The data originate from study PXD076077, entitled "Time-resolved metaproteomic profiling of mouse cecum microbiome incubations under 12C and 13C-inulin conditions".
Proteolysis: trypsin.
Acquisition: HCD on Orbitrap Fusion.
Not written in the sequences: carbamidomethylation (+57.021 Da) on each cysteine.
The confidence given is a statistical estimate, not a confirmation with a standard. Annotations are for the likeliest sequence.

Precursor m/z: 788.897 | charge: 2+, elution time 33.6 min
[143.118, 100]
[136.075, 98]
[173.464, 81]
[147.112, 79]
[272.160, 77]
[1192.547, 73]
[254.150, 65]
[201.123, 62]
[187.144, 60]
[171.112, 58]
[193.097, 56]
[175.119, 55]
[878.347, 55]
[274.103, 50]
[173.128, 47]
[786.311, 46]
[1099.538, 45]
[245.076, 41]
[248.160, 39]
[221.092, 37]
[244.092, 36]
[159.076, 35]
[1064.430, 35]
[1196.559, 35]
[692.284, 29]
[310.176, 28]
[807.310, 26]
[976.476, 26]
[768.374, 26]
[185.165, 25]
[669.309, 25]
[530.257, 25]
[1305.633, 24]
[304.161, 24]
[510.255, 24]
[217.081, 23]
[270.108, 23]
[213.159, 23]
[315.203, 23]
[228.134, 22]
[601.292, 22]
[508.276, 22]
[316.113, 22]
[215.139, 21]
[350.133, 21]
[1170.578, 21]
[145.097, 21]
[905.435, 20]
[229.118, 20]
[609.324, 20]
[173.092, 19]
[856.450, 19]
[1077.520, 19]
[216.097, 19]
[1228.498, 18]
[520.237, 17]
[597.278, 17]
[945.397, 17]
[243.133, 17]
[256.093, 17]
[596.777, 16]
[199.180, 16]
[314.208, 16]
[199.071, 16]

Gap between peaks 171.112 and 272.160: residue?
Subtraction gives 101.048, which matches the residue mass of threonine (T) (101.048).

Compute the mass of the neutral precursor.
1575.779 Da, where the mass equals 2 times (m/z − 1.00728).

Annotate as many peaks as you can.
147.112	y1 +K
248.160	y2 +T
669.309	y5 +EYE
768.374	y6 +V
905.435	y7 +H
976.476	y8 +A
1077.520	y9 +T
1192.547	y10 +N(deam)
596.777	y10++
1305.633	y11 +I
171.112	b2 +GI
272.160	b3 +T
530.257	y9-H2O++
254.150	b3-H2O
510.255	b10-H2O++
143.118	a2
136.075	Y immonium
597.278	y10++ M+1

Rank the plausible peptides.
GITIN(deam)TAHVEYETK (near certain)

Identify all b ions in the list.
b2 and b3.

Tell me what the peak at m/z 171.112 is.
m/z 171.112 is due to b2, that is, the first 2 residues (GI), charge 1+.

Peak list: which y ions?
y1, y2, y5, y6, y7, y8, y9, y10 and y11.